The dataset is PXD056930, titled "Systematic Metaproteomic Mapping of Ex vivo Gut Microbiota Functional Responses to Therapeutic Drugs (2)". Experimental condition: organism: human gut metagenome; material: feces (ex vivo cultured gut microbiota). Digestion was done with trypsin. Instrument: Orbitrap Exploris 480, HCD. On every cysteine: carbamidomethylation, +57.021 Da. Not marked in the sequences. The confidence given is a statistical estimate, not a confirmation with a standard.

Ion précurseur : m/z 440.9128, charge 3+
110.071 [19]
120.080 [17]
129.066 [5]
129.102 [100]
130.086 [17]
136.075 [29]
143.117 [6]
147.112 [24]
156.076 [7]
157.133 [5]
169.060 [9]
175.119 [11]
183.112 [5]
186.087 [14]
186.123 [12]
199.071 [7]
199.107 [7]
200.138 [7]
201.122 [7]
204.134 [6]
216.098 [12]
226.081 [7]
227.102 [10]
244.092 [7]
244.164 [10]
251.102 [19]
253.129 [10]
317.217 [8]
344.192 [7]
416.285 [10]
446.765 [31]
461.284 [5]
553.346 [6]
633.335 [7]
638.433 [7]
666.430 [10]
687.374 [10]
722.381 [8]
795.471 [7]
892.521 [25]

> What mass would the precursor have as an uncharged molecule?
1319.717 Da, calculated as (m/z − 1.00728) × 3.

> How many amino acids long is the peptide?
12 amino acid residues.

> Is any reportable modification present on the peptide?
Nope.

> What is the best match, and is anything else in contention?
NEGKPELHVGLK - 98%

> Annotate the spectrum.
129.102 (y1-H2O) | 446.765 (y8 2+) | 892.521 (y8) | 147.112 (y1) | 110.071 (immonium H) | 130.086 (y1-NH3) | 216.098 (a2) | 416.285 (y4) | 666.430 (y6) | 317.217 (y3) | 795.471 (y7) | 633.335 (int. PELHVG) | 244.092 (b2) | 226.081 (b2-H2O) | 553.346 (y5)